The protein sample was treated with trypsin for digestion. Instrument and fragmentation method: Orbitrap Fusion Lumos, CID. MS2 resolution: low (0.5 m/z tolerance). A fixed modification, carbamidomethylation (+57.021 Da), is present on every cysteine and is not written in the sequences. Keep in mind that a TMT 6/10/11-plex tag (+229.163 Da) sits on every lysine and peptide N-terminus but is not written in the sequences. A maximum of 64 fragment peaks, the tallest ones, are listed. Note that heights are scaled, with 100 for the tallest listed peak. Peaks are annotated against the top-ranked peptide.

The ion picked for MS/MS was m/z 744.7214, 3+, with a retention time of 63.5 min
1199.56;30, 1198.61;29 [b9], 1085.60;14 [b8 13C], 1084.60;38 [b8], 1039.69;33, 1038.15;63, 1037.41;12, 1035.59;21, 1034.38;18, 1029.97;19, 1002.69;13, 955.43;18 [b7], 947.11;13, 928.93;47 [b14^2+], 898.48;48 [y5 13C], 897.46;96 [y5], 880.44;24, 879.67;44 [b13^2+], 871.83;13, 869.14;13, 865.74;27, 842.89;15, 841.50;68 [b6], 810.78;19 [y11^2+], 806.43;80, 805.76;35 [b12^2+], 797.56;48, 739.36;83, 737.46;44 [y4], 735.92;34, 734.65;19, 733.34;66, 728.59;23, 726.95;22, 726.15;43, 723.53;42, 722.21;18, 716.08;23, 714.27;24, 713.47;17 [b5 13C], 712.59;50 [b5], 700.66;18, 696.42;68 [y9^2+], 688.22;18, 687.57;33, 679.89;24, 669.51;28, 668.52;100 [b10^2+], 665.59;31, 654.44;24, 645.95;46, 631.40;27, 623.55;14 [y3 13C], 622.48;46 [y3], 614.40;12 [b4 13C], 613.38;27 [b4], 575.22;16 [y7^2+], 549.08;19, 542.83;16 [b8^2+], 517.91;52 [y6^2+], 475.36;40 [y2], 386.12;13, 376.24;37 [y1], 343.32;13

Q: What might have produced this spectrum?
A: GVVQVENENHCDFVK
Certainty: 0.99